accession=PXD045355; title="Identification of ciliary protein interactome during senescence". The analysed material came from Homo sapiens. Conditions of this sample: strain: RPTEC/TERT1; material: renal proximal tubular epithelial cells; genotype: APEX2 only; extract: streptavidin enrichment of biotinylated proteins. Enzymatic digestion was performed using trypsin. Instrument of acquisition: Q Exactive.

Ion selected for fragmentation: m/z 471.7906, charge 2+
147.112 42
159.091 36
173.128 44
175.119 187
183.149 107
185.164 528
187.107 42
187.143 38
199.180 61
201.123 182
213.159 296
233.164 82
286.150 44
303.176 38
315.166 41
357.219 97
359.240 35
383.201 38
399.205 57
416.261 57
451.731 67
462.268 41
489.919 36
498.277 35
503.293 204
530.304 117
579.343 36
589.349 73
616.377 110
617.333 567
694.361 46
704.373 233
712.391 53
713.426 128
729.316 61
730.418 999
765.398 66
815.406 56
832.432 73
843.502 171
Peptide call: VLLSNLQR
How sure: almost certain, 99%
Alternative assignments: none in contention
PTMs: none
Molecular formula: C41H75N13O12
Theoretical neutral mass: 941.5658 Da
Explained intensity: 63%
Cleavages seen: 7 of 7
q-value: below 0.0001
Protein: Microtubule cross-linking factor 2 (MTCL2, O94964)
Organism: Homo sapiens
Measured neutral mass: 941.567 Da
Order taken from the database: none
What each peak is:
LS-28 internal 173.128
y1 175.119
a2 185.164
LS internal 201.123
b2 213.159
y2-17 286.150
y2 303.176
LSN internal 315.166
y3 416.261
y4 530.304
y5 617.333
y6 730.418
y7 843.502